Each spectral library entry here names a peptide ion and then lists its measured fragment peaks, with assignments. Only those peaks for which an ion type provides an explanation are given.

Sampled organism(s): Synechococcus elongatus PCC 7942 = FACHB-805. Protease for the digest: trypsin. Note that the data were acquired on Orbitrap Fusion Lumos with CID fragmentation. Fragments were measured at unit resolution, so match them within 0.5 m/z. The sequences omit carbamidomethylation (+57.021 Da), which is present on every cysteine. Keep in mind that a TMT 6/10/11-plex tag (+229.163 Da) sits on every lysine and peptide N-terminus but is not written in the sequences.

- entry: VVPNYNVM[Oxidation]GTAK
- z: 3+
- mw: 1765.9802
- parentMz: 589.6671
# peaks
376.37=58 "y1"
377.30=9 "y1 isotope"
401.78=9 "b5++"
417.38=17 "y6-H2O++"
426.36=19 "y6++"
428.28=25 "b2"
447.37=33 "y2"
448.35=4 "y2 isotope"
458.70=23 "b6++"
474.53=8 "y7-H2O++"
483.29=2 "y7++"
508.40=100 "b7++"
548.37=9 "y3"
564.91=3 "y8++"
605.40=34 "y4"
606.43=8 "y4 isotope"
639.43=11 "b4"
640.52=5 "b4 isotope"
661.09=45 "b10++"
670.37=4 "y10++"
687.49=66 "b11-H2O++"
696.56=14 "b11++"
752.45=25 "y5"
753.51=6 "y5 isotope"
802.56=14 "b5"
803.53=5 "b5 isotope"
916.63=21 "b6"
917.59=7 "b6 isotope"
1015.67=18 "b7"
1016.64=5 "b7 isotope"
END
Reliability: very strong

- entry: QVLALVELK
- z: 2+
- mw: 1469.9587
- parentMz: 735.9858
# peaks
330.23=20 "a1"
358.23=72 "b1"
376.29=50 "y1"
377.39=7 "y1 isotope"
429.35=12 "a2"
457.39=78 "b2"
458.38=13 "b2 isotope"
489.40=98 "y2"
490.39=17 "y2 isotope"
542.54=7 "a3"
570.40=83 "b3"
571.47=25 "b3 isotope"
600.45=10 "y3-H2O"
601.39=11 "y3-NH3"
618.45=89 "y3"
619.45=19 "y3 isotope"
641.45=100 "b4"
642.44=41 "b4 isotope"
699.40=7 "y4-H2O"
717.49=85 "y4"
727.33=45 "prec-H2O++"
754.49=85 "b5"
755.50=46 "b5 isotope"
830.60=71 "y5"
831.59=25 "y5 isotope"
853.70=60 "b6"
854.60=25 "b6 isotope"
883.67=5 "y6-H2O"
901.59=79 "y6"
902.67=37 "y6 isotope"
982.63=75 "b7"
983.63=29 "b7 isotope"
996.68=8 "y7-H2O"
997.72=13 "y7-NH3"
1014.77=88 "y7"
1015.66=43 "y7 isotope"
1095.72=32 "b8"
1113.79=63 "y8"
1114.77=31 "y8 isotope"
END
Reliability: very strong